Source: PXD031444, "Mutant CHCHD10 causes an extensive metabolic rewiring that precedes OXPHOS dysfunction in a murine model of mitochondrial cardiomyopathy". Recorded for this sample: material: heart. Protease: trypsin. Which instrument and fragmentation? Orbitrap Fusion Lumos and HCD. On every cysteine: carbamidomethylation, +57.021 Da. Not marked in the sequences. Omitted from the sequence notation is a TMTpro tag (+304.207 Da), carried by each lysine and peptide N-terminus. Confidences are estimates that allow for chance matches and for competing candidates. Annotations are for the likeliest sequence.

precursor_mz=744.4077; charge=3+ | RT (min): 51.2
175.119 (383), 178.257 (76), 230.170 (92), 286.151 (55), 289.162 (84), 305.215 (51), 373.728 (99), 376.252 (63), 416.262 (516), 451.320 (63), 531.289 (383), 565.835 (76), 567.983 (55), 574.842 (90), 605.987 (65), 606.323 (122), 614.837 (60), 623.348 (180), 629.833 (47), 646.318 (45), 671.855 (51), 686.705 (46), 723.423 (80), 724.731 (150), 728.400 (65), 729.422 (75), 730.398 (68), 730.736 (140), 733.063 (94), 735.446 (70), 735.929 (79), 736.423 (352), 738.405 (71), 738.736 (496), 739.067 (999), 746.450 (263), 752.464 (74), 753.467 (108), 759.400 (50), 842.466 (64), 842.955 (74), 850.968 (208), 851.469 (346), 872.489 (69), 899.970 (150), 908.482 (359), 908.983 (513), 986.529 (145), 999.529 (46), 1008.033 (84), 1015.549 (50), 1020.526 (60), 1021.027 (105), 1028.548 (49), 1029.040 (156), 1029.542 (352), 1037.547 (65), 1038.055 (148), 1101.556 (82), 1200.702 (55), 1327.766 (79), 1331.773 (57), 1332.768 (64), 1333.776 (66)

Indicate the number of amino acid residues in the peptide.
16 residues.

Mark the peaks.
[(175.119, "y1"), (286.151, "y2-NH3"), (305.215, "cleaved tag"), (373.728, "b4++"), (376.252, "b1"), (416.262, "y3"), (531.289, "y4"), (565.835, "b7++"), (614.837, "b8-NH3++"), (623.348, "b8++"), (646.318, "y5"), (671.855, "b9-NH3++"), (728.400, "b10-NH3++"), (729.422, "b4-NH3"), (738.405, "prec-H2O+++"), (738.736, "prec-NH3+++"), (739.067, "prec-NH3+++ M+1"), (746.450, "b4"), (759.400, "y6"), (850.968, "b12++"), (851.469, "b12++ M+1"), (872.489, "y7"), (899.970, "b13-NH3++"), (908.482, "b13++"), (908.983, "b13++ M+1"), (986.529, "y8"), (1101.556, "y9")]

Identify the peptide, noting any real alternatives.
{"ARVDVERDNLIDDLQR": "secure, 99%"}